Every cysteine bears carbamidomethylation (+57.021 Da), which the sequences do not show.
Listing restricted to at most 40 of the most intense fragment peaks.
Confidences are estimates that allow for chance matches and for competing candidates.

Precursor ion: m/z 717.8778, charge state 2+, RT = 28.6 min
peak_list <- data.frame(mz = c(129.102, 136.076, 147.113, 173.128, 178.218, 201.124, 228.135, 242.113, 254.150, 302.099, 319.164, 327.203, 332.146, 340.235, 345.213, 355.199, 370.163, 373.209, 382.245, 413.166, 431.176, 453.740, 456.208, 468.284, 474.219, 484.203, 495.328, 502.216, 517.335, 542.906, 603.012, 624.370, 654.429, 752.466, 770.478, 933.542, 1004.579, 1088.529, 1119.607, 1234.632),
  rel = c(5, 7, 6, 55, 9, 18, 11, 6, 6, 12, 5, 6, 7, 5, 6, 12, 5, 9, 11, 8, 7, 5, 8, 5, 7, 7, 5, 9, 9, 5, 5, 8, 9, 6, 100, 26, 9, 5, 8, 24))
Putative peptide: SLDDAYPGVKLEK - near certain
Modifications: none; Error: +0.6 ppm; Backbone bonds with an ion: 7 of 12; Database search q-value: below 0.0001; Protein match: Beta-lactamase-inhibitor-like PepSY-like domain-containing protein (Fjoh_0641, A5FM84); Protein positions: 51-63; Species: Flavobacterium johnsoniae; Order taken from the database: S1-L2, P7-V9, K10-E12
What each peak is: y1-H2O at 129.102, imm(Y) at 136.076, y1 at 147.113, a2 at 173.128, b2 at 201.124, internal PGV at 254.150, internal DDA at 302.099, internal PGVK at 382.245, b4-H2O at 413.166, b4 at 431.176, a5 at 474.219, b5-H2O at 484.203, internal PGVKL at 495.328, b5 at 502.216, y4 at 517.335, internal PGVKLE at 624.370, y7-H2O at 752.466, y7 at 770.478, y8 at 933.542, y9 at 1004.579, y10 at 1119.607, y11 at 1234.632

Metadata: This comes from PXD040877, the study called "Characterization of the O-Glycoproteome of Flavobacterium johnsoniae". The sample was prepared from Flavobacterium johnsoniae UW101. Experimental condition: strain: UW101; extract: SDS-PAGE gel bands, trypsin digest. The sample was digested using trypsin. Spectrometer: Orbitrap Fusion Lumos.